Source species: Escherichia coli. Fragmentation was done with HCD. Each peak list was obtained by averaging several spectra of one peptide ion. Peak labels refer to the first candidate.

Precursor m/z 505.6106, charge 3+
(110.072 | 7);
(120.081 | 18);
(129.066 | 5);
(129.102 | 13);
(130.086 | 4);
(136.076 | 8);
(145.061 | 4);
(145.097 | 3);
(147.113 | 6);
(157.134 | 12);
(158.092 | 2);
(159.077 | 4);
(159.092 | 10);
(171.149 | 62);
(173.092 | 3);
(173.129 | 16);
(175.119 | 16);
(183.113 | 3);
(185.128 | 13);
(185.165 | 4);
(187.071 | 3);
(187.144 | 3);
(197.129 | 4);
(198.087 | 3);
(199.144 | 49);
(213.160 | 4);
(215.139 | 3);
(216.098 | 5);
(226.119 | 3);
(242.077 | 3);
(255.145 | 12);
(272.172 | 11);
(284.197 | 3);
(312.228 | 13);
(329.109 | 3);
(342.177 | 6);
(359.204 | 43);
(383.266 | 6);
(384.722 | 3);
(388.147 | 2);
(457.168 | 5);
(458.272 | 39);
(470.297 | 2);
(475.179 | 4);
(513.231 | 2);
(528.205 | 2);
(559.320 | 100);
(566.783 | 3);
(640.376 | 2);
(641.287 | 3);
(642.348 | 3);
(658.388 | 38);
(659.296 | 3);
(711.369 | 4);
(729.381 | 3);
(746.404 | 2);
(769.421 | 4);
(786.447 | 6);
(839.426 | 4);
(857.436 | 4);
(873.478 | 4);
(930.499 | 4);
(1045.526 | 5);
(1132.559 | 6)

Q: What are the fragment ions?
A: 145.061 is int(GS), 157.134 is int(LA-CO), 158.092 is y1-NH3, 159.077 is int(AS), 171.149 is a2, 175.119 is y1, 185.128 is int(LA), 185.165 is int(VL-CO), 198.087 is int(SQ-H2O), 199.144 is b2, 213.160 is int(VL), 216.098 is int(SQ), 255.145 is y2-NH3, 272.172 is y2, 284.197 is int(VLA), 312.228 is b3, 342.177 is y3-NH3, 359.204 is y3, 383.266 is b4, 384.722 is y7-H2O++, 388.147 is int(N(deam)GSQ), 458.272 is y4, 470.297 is b5, 559.320 is y5, 566.783 is y11++, 640.376 is y6-H2O, 642.348 is b7, 658.388 is y6, 711.369 is b8-H2O, 729.381 is b8, 769.421 is y7-NH3, 786.447 is y7, 839.426 is b9-H2O, 857.436 is b9, 873.478 is y8, 930.499 is y9, 1045.526 is y10, 1132.559 is y11

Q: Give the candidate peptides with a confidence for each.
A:
1. VVLASN(deam)GSQVTVSPR, confident, 99%

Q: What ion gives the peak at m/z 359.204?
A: The ion observed at m/z 359.204 is y3. It represents the last 3 residues (SPR), charge 1+.

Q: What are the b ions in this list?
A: b2, b3, b4, b5, b7, b8 and b9.